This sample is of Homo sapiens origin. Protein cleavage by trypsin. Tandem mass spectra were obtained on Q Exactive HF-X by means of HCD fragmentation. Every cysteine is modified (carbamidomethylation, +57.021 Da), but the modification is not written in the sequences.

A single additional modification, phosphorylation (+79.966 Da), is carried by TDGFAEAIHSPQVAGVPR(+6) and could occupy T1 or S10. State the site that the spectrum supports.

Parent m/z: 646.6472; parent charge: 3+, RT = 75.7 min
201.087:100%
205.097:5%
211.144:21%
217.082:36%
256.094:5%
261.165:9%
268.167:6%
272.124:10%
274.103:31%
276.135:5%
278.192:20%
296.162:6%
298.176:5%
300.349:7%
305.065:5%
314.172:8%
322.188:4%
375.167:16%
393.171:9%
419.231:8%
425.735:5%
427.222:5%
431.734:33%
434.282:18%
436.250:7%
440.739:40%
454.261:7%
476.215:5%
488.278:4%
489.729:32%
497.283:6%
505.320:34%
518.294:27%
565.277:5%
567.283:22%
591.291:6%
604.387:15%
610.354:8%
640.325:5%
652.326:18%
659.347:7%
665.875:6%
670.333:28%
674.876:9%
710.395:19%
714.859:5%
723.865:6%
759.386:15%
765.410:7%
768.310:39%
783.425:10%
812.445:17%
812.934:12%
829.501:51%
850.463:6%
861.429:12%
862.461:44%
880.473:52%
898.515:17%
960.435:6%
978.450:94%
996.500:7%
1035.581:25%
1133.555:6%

On the basis of b2 at 217.082, b3 at 274.103 and y10^2+ at 567.283, the site that fits is S10, not T1. S10 is the modified position, so the peptide reads TDGFAEAIHS(ph)PQVAGVPR(+6).

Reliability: 0.99
Labelled peaks:
  217.082 b2
  256.094 b3-18
  261.165 y2-17
  272.124 internal AEA
  274.103 b3
  276.135 internal GFA
  278.192 y2
  296.162 internal EAI-18
  314.172 internal EAI
  322.188 internal AIH
  434.282 y4
  505.320 y5
  518.294 y10-98^2+
  567.283 y10^2+
  604.387 y6
  610.354 y12-98^2+
  659.347 y12^2+
  674.876 y13-98^2+
  710.395 y14-98^2+
  714.859 y13-18^2+
  723.865 y13^2+
  759.386 y14^2+
  812.445 y16-98^2+
  829.501 y8
  861.429 y16^2+
  898.515 y9-98
  996.500 y9
  1035.581 y10-98
  1133.555 y10